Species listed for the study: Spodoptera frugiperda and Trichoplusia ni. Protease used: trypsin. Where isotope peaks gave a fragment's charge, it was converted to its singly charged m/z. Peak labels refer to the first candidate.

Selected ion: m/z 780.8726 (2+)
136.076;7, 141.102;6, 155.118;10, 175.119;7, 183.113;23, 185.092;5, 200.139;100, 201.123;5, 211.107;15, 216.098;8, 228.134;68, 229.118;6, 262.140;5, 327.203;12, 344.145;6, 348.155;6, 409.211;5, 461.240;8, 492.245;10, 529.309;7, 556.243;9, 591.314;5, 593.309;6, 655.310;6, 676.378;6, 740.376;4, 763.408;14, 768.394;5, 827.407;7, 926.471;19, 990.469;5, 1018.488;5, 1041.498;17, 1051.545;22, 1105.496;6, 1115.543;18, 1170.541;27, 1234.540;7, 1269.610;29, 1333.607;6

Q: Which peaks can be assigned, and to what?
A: 200.139 = a2+; 228.134 = b2+; 1269.610 = y11-CH4SO+; 1170.541 = y10-CH4SO+; 926.471 = y8-CH4SO+; 1041.498 = y9-CH4SO+; 211.107 = b2-NH3+; 763.408 = y7-CH4SO+; 327.203 = b3+; 827.407 = y7+; 529.309 = y5-CH4SO+; 1234.540 = y10+; 175.119 = y1+; 136.076 = imm Y; 593.309 = y5+; 229.118 = int VE; 1333.607 = y11+; 676.378 = y6-CH4SO+; 344.145 = int VED; 1105.496 = y9+; 990.469 = y8+; 201.123 = int VE-CO; 740.376 = y6+

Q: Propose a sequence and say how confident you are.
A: NIVEDYSFGTLM(+15.99)R
Estimated confidence: 99%

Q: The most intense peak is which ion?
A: m/z 200.139 is labelled a2+, which refers to the first 2 residues (NI), charge 1+, minus CO.